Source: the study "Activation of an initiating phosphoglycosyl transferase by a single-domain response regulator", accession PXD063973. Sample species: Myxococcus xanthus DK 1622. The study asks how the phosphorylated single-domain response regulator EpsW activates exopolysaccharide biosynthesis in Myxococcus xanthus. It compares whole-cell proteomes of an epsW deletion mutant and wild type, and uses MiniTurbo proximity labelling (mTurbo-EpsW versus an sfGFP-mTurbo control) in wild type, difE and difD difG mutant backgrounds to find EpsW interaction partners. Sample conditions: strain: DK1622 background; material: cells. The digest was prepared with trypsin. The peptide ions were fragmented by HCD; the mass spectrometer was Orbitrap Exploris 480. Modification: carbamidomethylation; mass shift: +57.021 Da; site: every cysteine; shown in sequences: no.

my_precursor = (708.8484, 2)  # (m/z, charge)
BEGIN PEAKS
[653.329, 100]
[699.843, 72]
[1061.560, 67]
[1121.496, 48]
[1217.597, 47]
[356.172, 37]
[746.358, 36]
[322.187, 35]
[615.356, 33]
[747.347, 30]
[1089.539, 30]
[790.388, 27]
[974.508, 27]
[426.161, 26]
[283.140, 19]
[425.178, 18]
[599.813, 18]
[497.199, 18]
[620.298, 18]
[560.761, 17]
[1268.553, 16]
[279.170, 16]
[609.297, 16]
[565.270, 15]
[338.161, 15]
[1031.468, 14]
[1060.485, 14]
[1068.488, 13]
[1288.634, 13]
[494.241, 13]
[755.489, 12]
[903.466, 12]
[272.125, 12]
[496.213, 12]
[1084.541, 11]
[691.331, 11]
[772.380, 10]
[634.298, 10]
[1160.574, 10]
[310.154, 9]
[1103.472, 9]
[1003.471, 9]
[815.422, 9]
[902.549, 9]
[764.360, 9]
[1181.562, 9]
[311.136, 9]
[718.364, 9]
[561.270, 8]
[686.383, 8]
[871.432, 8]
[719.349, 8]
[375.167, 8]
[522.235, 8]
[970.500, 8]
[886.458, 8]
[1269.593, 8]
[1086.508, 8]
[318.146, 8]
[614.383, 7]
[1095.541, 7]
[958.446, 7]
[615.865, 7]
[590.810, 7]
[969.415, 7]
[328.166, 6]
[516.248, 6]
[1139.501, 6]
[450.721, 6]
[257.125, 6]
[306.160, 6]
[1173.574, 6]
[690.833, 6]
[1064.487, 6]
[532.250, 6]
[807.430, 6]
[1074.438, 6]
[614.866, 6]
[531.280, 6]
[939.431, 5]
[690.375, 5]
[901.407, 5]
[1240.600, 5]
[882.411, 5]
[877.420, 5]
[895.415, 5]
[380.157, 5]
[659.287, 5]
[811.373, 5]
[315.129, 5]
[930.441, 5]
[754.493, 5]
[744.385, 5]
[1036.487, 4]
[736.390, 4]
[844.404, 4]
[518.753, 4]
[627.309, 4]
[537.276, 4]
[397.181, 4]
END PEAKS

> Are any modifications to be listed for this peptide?
No modifications to list.

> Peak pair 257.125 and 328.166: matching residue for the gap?
gap=71.041; residue=alanine (A); residue mass=71.037

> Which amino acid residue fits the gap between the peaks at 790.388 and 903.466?
The difference is 113.078, which corresponds to leucine or isoleucine (L/I), residue mass 113.084.

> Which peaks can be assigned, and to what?
- y2+ +FL, 279.170
- y6+, 653.329
- y7+ +H, 790.388
- y8+ +I, 903.466
- y9+ +A, 974.508
- y10+ +D, 1089.539
- y11+ +A, 1160.574
- y12+ +G, 1217.597
- y12++, 609.297
- y13+ +A, 1288.634
- b3+ +QAG, 257.125
- b4+ +A, 328.166
- b7+ +DAI, 627.309
- b8+ +H, 764.360
- b4-H2O+, 310.154
- b4-NH3+, 311.136
- b5-H2O+, 425.178
- b5-NH3+, 426.161
- b6-H2O+, 496.213
- b6-NH3+, 497.199
- b8-H2O+, 746.358
- b8-NH3+, 747.347
- b9-NH3+, 844.404
- b10-NH3+, 901.407
- b10-H2O++, 450.721
- b11-NH3+, 1064.487
- b11-H2O++, 532.250
- b12-NH3+, 1121.496
- b12-H2O++, 560.761
- b13-H2O++, 634.298
- precursor-H2O++, 699.843
- int(AGAD), 315.129
- int(PGY), 318.146
- int(AIH), 322.187
- int(PGYG), 375.167
- int(PGYGF), 522.235

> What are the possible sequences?
QAGADAIHPGYGFL
Confidence: 0.99
Alternatives: -

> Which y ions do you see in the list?
y2, y6, y7, y8, y9, y10, y11, y12 and y13.